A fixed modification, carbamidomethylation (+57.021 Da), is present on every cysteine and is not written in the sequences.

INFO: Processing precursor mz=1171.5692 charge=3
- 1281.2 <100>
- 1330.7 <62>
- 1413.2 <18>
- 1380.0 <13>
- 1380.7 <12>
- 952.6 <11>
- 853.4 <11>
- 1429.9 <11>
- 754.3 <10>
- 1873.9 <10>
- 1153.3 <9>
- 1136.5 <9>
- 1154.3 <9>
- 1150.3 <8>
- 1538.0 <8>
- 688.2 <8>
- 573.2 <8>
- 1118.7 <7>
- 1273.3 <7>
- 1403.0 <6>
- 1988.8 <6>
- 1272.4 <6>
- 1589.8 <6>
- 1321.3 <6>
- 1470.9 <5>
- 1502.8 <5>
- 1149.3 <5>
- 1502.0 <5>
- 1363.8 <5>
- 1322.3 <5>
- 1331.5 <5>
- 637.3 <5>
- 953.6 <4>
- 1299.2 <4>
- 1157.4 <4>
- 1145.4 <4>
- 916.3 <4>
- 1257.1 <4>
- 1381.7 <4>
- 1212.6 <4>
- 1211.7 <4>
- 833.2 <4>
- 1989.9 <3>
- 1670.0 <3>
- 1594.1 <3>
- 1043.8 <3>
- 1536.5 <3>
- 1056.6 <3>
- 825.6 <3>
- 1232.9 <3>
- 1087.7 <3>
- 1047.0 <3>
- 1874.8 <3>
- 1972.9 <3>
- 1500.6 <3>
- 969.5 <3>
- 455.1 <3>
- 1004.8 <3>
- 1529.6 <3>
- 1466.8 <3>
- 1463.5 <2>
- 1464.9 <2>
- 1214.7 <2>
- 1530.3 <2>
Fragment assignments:
573.2  y5
688.2  y6 +D
916.3  y8 +EV
1281.2  y24^2
1330.7  y25^2 +V
1380.0  y26^2 +V
1429.9  y27^2 +V
455.1  b4
754.3  b7 +SLV
853.4  b8 +V
952.6  b9 +V
1136.5  b11 +PS
1299.2  b25^2
1363.8  b26^2 +E
1413.2  b27^2 +V
1670.0  b32^2
637.3  b6-H2O
953.6  b9 iso1
Best match: (-17.03)-QETISLVVVPSNVDIATTEALSM(+15.99)AQEVDPEGDR
Certainty: high, 90%
Elemental formula: C148H242N38O58S | Theoretical neutral mass: 3511.6876 Da | Precursor error: -0.5 ppm | Explained intensity: 58% | Bonds covered: 11 of 32 | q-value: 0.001 | Order taken from the database: Q1-I4, S5-L6, P10-S11, N12-Q25, P29-D32

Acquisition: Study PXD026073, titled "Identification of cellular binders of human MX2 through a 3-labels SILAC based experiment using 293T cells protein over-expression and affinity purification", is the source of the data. Sample origin: Homo sapiens. Sample details: strain: 293T; material: cell lysate; extract: streptavidin affinity purification. The protease used was trypsin. Instrument = LTQ Orbitrap Velos. Low-resolution MS/MS; allow 0.5 m/z on fragment masses.